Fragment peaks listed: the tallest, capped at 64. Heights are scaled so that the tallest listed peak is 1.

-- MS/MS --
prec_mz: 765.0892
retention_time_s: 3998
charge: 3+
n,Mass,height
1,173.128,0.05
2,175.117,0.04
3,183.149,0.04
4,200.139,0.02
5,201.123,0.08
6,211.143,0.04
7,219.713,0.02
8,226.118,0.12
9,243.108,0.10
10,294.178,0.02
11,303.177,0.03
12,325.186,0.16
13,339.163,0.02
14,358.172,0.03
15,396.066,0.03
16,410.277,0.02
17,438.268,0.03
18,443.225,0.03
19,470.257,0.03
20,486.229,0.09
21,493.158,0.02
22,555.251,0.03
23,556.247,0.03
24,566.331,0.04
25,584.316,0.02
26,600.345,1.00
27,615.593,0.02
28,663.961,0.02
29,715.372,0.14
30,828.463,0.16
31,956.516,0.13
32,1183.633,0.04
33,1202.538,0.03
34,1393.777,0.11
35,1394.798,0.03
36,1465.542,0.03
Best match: [Carbamyl]-TVNQSLLTPLNLQIDPSIQR
Confidence: 99%
Competing matches: n/a
Mods: carbamylation on the N-terminus
Calculated monoisotopic mass: 2292.2438 Da
Error: +0.9 ppm
Share of listed intensity explained: 88%
Bonds covered: 10 of 19
Organism: Homo sapiens
Measured neutral mass: 2292.246 Da
Order not shown by the fragments: T1-N3, S5-T8, P9-L10, N11-L12, P16-I18
Explained peaks: y1 at 175.117 | y2 at 303.177 | y5 at 600.345 | y6 at 715.372 | y7 at 828.463 | y8 at 956.516 | y10 at 1183.633 | y12 at 1393.777 | b3 at 358.172 | b4 at 486.229 | b2-H2O at 226.118 | b5-H2O at 555.251 | internal SL-CO at 173.128 | internal PL-CO at 183.149 | internal SL at 201.123 | internal PL at 211.143 | internal NQ at 243.108 | internal PLN at 325.186 | internal PLNL at 438.268 | internal NQSL at 443.225 | internal LQID at 470.257 | internal PLNLQ at 566.331

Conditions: Taxon: Homo sapiens. Conditions of this sample: material: lung tissue; clinical group: lung squamous cell carcinoma tumor; method: label-free LC-MS/MS, Q Exactive, basic reversed-phase fractionation; fraction: bRPLC fraction 11. Fragment ions were generated by HCD.